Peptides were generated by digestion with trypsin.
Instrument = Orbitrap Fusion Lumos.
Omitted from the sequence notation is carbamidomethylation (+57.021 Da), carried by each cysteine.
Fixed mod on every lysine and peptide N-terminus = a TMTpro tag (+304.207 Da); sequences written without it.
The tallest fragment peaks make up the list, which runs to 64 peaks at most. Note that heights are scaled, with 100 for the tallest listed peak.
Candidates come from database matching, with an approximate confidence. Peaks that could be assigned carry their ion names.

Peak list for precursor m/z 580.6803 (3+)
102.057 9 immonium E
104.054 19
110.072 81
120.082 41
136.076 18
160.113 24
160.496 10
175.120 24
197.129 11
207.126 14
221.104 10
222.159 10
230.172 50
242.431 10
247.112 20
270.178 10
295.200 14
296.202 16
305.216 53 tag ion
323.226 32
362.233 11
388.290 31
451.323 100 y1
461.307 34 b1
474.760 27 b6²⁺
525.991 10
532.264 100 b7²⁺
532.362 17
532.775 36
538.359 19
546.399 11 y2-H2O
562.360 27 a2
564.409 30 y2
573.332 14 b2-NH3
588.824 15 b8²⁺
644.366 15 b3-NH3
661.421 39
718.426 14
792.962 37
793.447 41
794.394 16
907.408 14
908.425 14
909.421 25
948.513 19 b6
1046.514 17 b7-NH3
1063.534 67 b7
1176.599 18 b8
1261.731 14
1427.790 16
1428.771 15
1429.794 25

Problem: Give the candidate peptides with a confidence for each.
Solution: REATADDLIK - probable

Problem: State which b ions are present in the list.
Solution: b1, b6, b7 and b8.

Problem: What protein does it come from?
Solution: DNA damage-binding protein 1 (Ddb1, Q3U1J4), residues 1122 to 1131.